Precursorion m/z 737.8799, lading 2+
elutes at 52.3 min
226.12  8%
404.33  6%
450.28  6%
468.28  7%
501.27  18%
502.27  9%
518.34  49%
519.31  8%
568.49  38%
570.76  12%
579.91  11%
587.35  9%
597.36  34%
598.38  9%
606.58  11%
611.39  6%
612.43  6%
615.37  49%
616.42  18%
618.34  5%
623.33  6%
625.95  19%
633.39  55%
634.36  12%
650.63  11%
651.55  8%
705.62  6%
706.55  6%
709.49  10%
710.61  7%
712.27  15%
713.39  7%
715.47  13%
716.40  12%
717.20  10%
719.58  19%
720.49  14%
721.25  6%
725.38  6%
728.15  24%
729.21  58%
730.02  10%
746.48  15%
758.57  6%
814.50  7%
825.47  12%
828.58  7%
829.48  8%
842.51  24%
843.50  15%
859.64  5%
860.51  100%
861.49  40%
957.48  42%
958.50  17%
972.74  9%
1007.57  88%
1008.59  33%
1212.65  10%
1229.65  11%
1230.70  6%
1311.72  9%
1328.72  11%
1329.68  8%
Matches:
1) (-17.03)-QIDKFNIDNSAVK 0.99
PTMs: cyclisation to pyroglutamate on the N-terminus
Calculated mass: 1473.7464 Da
Precursor error: -0.8 ppm
Matched intensity: 73%
Bond coverage: 11 of 12
Organism: Clostridioides difficile
Stretches of unproven order: Q1-I2
Fragment matches: 404.33 y4, 450.28 b4-H2O, 468.28 b4, 501.27 y5-NH3, 518.34 y5, 519.31 y5 isotope, 568.49 y10(2+), 579.91 b10(2+), 587.35 a5, 597.36 b5-H2O, 615.37 b5, 616.42 b5 isotope, 625.95 y11(2+), 633.39 y6, 634.36 y6 isotope, 729.21 precursor-H2O(2+), 746.48 y7, 814.50 a7, 825.47 b7-NH3, 842.51 b7, 860.51 y8, 861.49 y8 isotope, 957.48 b8, 958.50 b8 isotope, 1007.57 y9, 1008.59 y9 isotope, 1212.65 b11-NH3, 1229.65 b11, 1230.70 b11 isotope, 1311.72 b12-NH3, 1328.72 b12, 1329.68 b12 isotope

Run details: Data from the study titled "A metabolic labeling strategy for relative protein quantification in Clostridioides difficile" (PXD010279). Sample: Clostridioides difficile 630. The proteins underwent trypsin digestion. Tandem mass spectra were obtained on LTQ Orbitrap Velos by means of CID fragmentation. Fragments were measured at unit resolution, so match them within 0.5 m/z.